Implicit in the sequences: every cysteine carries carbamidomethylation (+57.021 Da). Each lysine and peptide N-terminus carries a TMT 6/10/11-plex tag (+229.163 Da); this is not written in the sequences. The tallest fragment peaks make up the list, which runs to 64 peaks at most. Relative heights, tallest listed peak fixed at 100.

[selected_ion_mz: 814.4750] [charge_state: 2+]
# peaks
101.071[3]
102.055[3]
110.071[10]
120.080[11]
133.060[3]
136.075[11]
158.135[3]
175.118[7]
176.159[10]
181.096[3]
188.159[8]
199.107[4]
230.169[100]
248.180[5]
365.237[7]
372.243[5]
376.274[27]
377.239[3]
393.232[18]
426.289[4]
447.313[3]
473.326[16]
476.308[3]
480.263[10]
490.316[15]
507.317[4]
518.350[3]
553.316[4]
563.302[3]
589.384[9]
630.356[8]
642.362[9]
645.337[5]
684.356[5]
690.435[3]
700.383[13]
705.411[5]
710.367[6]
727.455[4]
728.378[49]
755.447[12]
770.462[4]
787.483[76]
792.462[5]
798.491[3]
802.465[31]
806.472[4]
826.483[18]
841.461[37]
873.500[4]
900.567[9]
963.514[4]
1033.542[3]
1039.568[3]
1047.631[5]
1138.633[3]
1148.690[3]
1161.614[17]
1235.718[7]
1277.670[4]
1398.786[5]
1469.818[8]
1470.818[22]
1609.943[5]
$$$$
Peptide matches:
* YSTFIPTVNK - 99%
Modifications: only the fixed ones
Chemical formula: C71[13C]8H124N14[15N]2O20
Share of listed intensity explained: 62%
Cleavages seen: 9 of 9
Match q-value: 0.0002
Protein's organism: Nematostella vectensis
Observed mass: 1626.935 Da
Identified fragments: 376.274 is y1 | 490.316 is y2 | 589.384 is y3 | 690.435 is y4 | 787.483 is y5 | 900.567 is y6 | 1047.631 is y7 | 1148.690 is y8 | 1235.718 is y9 | 393.232 is b1 | 480.263 is b2 | 728.378 is b4 | 841.461 is b5 | 1039.568 is b7 | 1138.633 is b8 | 770.462 is y5-NH3 | 563.302 is b3-H2O | 710.367 is b4-H2O | 365.237 is a1 | 553.316 is a3 | 700.383 is a4 | 181.096 is internal PT-H2O | 199.107 is internal PT | 120.080 is F immonium | 136.075 is Y immonium | 230.169 is intact tag

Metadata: The sample under study is from Nematostella vectensis. Recorded for this sample: material: decellularized mesoglea (extracellular matrix). Peptides were produced with trypsin as the protease. The spectra were recorded on Q Exactive.